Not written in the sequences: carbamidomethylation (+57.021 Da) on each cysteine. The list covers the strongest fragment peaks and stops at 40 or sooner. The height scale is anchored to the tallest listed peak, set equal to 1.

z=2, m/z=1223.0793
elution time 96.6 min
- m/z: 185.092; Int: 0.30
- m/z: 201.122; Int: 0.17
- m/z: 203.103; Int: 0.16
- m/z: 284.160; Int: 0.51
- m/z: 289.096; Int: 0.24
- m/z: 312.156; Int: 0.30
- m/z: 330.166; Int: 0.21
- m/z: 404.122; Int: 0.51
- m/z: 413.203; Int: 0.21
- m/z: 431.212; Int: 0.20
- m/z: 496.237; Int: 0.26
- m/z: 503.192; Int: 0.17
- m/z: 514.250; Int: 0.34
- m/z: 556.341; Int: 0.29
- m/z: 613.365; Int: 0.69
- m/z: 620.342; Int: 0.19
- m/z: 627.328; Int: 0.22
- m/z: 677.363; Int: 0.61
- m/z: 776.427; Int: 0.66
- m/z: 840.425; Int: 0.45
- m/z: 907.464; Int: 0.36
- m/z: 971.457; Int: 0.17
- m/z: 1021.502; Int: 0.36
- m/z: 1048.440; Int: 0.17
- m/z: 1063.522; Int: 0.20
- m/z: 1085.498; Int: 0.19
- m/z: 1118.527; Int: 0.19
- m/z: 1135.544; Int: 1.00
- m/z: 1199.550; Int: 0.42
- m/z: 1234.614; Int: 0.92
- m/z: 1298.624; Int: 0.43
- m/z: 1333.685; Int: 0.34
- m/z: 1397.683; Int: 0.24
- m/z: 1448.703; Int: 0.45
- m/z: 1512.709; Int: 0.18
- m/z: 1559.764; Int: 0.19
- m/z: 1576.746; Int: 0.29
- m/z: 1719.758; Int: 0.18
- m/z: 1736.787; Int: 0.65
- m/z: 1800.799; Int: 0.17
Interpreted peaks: 620.342: y6, 677.363: y7, 840.425: y8, 971.457: y9, 1085.498: y10, 1199.550: y11, 1298.624: y12, 1397.683: y13, 1512.709: y14, 1800.799: y16, 203.103: b2, 431.212: b4, 556.341: y6-CH4SO, 613.365: y7-CH4SO, 776.427: y8-CH4SO, 907.464: y9-CH4SO, 1135.544: y11-CH4SO, 1234.614: y12-CH4SO, 1333.685: y13-CH4SO, 185.092: b2-H2O, 284.160: b3-H2O, 413.203: b4-H2O, 514.250: b5-H2O, 627.328: b6-H2O, 312.156: TVE-H2O internal, 330.166: TVE internal, 404.122: CQD internal, 503.192: CQDV internal
Proposed peptide: TTVETLCQDVVNNMYGGGM(ox)IVK - secure, 99%
PTMs: oxidation on M19
Formula: C102H169N27O36S3
Intensity explained: 76%
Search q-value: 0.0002
Protein match: Uncharacterized protein (g.14810, A0A1B6EMM2)

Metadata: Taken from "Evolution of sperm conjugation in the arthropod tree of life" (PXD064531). The digesting enzyme was trypsin. MS instrument: Orbitrap Fusion Lumos.